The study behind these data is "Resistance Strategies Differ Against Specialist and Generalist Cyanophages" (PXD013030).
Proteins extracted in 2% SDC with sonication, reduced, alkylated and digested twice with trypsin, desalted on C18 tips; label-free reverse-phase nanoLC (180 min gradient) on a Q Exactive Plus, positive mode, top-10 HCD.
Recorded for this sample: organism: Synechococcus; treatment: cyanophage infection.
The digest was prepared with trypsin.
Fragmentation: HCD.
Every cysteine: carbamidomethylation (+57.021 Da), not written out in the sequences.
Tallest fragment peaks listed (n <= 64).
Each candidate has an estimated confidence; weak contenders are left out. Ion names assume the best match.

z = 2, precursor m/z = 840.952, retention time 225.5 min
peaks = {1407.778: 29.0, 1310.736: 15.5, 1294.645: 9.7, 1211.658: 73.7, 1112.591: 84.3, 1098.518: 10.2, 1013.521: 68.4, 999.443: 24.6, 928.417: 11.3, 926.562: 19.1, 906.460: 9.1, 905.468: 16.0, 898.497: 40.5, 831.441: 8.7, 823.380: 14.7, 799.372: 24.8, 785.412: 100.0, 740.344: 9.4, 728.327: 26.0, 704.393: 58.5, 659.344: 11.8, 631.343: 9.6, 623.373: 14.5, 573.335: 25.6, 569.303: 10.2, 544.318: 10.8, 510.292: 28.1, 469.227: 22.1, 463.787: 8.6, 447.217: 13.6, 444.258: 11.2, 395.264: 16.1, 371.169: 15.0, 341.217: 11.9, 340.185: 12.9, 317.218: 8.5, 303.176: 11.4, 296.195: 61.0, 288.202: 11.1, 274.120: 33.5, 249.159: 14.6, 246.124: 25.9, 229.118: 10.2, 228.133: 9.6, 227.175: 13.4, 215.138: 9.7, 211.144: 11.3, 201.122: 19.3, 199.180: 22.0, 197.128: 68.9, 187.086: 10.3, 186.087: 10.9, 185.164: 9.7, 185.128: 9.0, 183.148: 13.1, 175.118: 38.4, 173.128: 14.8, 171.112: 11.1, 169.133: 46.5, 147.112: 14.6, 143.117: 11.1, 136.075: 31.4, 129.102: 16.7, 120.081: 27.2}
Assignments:
* 175.118 = y1
* 288.202 = y2
* 573.335 = y5
* 785.412 = y7
* 898.497 = y8
* 1013.521 = y9
* 1112.591 = y10
* 1211.658 = y11
* 1310.736 = y12
* 1407.778 = y13
* 704.393 = y13^2
* 274.120 = b2
* 371.169 = b3
* 569.303 = b5
* 246.124 = a2
* 169.133 = int. PV-CO
* 183.148 = int. LP-CO
* 197.128 = int. PV
* 201.122 = int. DL-CO
* 211.144 = int. LP
* 229.118 = int. DL
* 296.195 = int. PVV
* 395.264 = int. PVVV
* 510.292 = int. PVVVD
* 623.373 = int. PVVVDL
Call: SWPVVVDLPDGVELR
Match confidence: 99%
Alternatives: none
Modifications: none
Bonds covered: 10 of 14
Measured neutral mass: 1679.889 Da
Cleavage: one end was not made by the enzyme
Order not shown by the fragments: S1-W2, P9-D10, G11-E13